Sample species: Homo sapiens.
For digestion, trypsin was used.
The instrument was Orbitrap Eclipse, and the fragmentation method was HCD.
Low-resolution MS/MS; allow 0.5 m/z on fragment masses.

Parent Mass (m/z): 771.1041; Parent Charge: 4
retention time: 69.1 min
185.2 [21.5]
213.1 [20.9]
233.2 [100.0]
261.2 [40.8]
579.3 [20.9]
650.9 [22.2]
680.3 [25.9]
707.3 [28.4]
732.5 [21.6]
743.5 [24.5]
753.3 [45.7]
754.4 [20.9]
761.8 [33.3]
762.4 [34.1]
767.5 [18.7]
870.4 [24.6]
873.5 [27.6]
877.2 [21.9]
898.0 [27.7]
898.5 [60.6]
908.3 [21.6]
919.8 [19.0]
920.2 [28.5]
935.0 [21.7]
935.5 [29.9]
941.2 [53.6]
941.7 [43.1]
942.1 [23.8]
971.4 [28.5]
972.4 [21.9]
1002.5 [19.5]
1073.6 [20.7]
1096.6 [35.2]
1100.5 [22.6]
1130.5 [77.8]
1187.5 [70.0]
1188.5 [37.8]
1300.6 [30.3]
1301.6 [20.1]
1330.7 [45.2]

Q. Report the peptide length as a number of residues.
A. A total of 25 residues.

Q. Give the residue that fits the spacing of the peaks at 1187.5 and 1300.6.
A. Here the gap is 113.1, a match for leucine or isoleucine (L/I) with its residue mass of 113.1.

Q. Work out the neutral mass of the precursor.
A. The value is 3080.387 Da, the product of (m/z − 1.00728) and 4.

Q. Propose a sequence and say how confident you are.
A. LFEGENEHLSSM[Oxidation]NNYLSETYQEFRK
Match confidence: confident, 99%
Competing matches: none in contention

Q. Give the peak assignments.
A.
- 233.2: a2
- 261.2: b2
- 579.3: y4
- 650.9: y10++
- 707.3: y5
- 732.5: y11++
- 753.3: b13++
- 870.4: y6
- 920.2: y14++
- 941.2: y23+++
- 971.4: y7
- 972.4: y7 isotope
- 1100.5: y8
- 1187.5: y9
- 1188.5: y9 isotope
- 1300.6: y10
- 1301.6: y10 isotope

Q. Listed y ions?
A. y4, y5, y6, y7, y8, y9, y10, y11, y14 and y23.

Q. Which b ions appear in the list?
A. b2 and b13.

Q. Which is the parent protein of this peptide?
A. Ras GTPase-activating-like protein IQGAP2 (IQGAP2, Q13576), residues 1153 to 1177.

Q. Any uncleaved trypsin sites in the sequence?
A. No cut occurred after R24, so the count is 1.